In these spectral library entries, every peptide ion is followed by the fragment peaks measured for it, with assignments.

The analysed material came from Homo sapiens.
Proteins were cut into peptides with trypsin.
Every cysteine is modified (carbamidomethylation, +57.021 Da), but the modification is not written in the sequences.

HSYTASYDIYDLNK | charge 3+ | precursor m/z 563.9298
120.081 130
129.102 275 y1-H2O
136.076 689 Imm-Y
147.113 155 y1
159.092 307
170.060 241
175.119 75
201.124 137
223.108 102
225.098 108 b2
229.118 79
233.096 90
261.157 132 y2
279.097 141
298.120 107
315.144 81
359.204 245
374.239 77 y3
396.277 81
443.766 135
472.287 104
489.277 71
526.270 95
560.246 100 b5
629.270 227 b6-H2O
647.283 143 b6
652.328 351 y5
690.398 97
699.425 77
754.375 124
765.413 113 y6
813.457 420
867.458 73
880.444 146 y7
886.524 560
924.486 168
925.372 137 b8
926.361 72
941.519 129
983.577 999
Est. probability: 99%

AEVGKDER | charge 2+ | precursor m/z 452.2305
129.102 449
130.086 86
143.118 146
147.113 133
155.081 78
171.112 64
173.092 448 a2
173.127 57
175.119 249 y1
183.112 94
186.123 63 int GK
201.087 480 b2
201.123 143
202.085 41
226.117 44
234.143 68
244.164 62
249.050 42
302.657 99 y5^2
304.161 475 y2
342.177 50
400.217 57 int VGKD
407.709 140 y7-H2O^2
416.710 51 y7^2
419.187 132 y3
443.238 105
544.268 57
547.274 68 y4
560.336 41
603.266 38
604.304 657 y5
645.294 36
660.369 44
670.318 59
671.313 59
675.370 132
702.344 57
703.369 824 y6
733.381 105
903.442 999
Est. probability: 99%

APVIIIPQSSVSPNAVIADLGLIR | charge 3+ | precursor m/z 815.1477
120.081 136
136.075 60
143.118 60
169.134 55 int PV-CO
175.119 105 y1
197.129 60 int PV
212.103 178 int PN
268.167 101 b3
283.140 212 int PNA
310.213 80 int PVI
353.256 68 a4
355.073 216
381.250 169 b4
416.770 66
423.290 62
458.311 98 y4
466.341 56 a5
494.335 464 b5
571.395 162 y5
586.287 74 int PQSSVS
607.416 559 b6
626.375 126 y12^2
686.417 167 y6
738.412 65
757.457 560 y7
868.409 166
870.539 999 y8
919.488 58
969.622 284 y9
970.610 110
1006.579 81 b10
1040.627 107 y10
1067.568 58
1078.557 60
1087.647 81 b11-H2O
1154.719 63
1193.695 91
1251.735 472 y12
1338.782 234 y13
2658.521 59
Est. probability: 99%